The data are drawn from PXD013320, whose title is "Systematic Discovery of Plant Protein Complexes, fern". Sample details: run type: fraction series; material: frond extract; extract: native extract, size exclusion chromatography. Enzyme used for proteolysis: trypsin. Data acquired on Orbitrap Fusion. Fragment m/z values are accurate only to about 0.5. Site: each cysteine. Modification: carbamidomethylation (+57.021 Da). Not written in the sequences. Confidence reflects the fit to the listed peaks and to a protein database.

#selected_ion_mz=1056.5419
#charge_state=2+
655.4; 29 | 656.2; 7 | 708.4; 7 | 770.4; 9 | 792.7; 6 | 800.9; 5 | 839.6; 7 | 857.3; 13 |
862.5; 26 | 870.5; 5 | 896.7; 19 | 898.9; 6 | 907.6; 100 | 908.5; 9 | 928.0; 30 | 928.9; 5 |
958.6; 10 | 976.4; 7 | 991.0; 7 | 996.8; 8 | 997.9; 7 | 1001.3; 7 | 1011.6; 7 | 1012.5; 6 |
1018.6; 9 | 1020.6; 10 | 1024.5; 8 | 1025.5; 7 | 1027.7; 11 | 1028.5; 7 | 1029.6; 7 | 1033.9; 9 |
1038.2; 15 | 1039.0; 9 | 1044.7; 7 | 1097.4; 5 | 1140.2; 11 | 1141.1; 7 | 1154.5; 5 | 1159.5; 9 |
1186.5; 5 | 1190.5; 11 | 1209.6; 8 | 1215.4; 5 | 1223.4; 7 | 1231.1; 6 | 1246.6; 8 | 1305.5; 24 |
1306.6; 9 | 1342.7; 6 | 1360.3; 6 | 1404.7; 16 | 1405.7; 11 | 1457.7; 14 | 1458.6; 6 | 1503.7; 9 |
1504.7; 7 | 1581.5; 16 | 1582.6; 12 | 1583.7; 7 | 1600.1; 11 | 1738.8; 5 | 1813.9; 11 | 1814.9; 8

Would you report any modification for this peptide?
No, nothing to report.

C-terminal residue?
Arginine, symbol R.

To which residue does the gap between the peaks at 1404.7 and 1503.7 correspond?
Observed difference: 99.0. Matching residue: valine (V). Residue mass: 99.1.

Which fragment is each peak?
655.4 is y6; 770.4 is y7 +D; 857.3 is y8 +S; 958.6 is y9 +T; 1190.5 is y11 +MT; 1305.5 is y12 +D; 1404.7 is y13 +V; 1503.7 is y14 +V; 1813.9 is y18; 907.6 is y18(2+); 708.4 is b8; 1154.5 is b12; 1342.7 is b14 +TS; 1457.7 is b15 +D; 1738.8 is b18 +PAL; 656.2 is y6 isotope; 1306.6 is y12 isotope; 1405.7 is y13 isotope; 1458.6 is b15 isotope; 1504.7 is y14 isotope; 1814.9 is y18 isotope

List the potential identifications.
GLQPGGVVVDMTTSDPALAQR (prob. 0.99)

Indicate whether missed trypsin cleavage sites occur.
Zero missed sites.

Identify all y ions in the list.
y6, y7, y8, y9, y11, y12, y13, y14 and y18.

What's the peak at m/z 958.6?
m/z: 958.6 | Ion: y9 | Description: the last 9 residues (TSDPALAQR), charge 1+

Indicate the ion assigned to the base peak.
m/z 907.6 is due to y18(2+), that is, the last 18 residues (PGGVVVDMTTSDPALAQR), charge 2+.